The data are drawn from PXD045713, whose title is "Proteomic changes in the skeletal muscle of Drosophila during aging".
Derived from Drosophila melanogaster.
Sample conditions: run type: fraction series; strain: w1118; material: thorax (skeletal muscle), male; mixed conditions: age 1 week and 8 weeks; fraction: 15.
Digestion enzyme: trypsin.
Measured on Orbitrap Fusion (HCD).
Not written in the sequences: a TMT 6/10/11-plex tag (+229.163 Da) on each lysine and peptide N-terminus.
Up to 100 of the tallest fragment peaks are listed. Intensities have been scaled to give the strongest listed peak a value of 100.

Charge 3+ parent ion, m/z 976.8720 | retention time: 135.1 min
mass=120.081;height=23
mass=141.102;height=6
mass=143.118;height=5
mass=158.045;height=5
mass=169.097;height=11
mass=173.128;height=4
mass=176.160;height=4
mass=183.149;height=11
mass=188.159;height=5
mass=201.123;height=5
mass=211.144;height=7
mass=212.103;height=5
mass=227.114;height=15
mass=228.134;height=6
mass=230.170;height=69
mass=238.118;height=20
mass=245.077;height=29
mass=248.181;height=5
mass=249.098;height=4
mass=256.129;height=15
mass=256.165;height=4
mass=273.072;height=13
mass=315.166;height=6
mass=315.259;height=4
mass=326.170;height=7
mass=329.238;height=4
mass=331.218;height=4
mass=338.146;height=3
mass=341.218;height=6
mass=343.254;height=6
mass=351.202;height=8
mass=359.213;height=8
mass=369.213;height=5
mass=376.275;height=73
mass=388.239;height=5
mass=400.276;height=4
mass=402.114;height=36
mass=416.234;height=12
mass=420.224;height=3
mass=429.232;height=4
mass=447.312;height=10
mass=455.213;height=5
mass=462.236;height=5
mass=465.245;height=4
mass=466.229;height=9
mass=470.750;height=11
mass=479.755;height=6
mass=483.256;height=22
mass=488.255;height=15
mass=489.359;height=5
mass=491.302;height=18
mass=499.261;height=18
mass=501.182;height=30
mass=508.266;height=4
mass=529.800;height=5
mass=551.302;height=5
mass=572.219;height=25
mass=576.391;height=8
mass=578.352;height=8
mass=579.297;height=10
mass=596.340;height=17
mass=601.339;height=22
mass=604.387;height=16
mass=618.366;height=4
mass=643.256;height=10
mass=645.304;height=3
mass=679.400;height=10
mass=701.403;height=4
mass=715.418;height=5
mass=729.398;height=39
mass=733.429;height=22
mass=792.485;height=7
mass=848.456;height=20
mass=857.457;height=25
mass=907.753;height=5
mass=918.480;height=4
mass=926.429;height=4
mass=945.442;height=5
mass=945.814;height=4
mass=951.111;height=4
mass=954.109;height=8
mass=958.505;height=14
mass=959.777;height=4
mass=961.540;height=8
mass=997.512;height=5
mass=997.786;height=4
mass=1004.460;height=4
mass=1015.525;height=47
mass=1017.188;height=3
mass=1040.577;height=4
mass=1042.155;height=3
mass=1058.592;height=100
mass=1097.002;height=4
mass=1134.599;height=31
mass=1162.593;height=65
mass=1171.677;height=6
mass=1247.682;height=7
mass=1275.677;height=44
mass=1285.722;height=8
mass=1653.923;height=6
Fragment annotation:
y1: 376.275
y2: 491.302
y3: 604.387
y4: 733.429
y5: 848.456
y6: 961.540
y7: 1058.592
y7^2: 529.800
y8: 1171.677
y9: 1285.722
y13: 1653.923
b1: 359.213
b2: 488.255
b3: 601.339
b4: 729.398
b5: 857.457
b6: 958.505
b7: 1015.525
b8: 1162.593
b9: 1275.677
y4-H2O: 715.418
y7-H2O: 1040.577
b7-H2O: 997.512
a1: 331.218
a4: 701.403
a8: 1134.599
a9: 1247.682
int. PA-CO: 141.102
int. PA: 169.097
int. SI-CO: 173.128
int. IP-CO: 183.149
int. SI: 201.123
int. IP: 211.144
int. IN: 228.134
int. PAS-H2O: 238.118
int. DE: 245.077
int. PAS: 256.129
int. SIN: 315.166
int. PLD: 326.170
int. INI: 341.218
int. IPAS: 369.213
int. PLDE: 455.213
int. PASIN: 483.256
int. PASINI: 596.340
immonium F: 120.081
cleaved tag: 230.170
First choice: EELQQTGFIPASINIPLDELDK (prob. 99%)
PTMs: only the fixed ones
Molecular formula: C126[13C]8H216N28[15N]2O42
Calculated mass: 2927.5897 Da
Precursor error: +1.5 ppm
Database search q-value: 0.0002
Source protein: Rhodanese domain-containing protein CG4456 (CG4456, P22978)
Protein positions: 25-46
Precursor neutral mass: 2927.594 Da
Order not shown by the fragments: P10-I13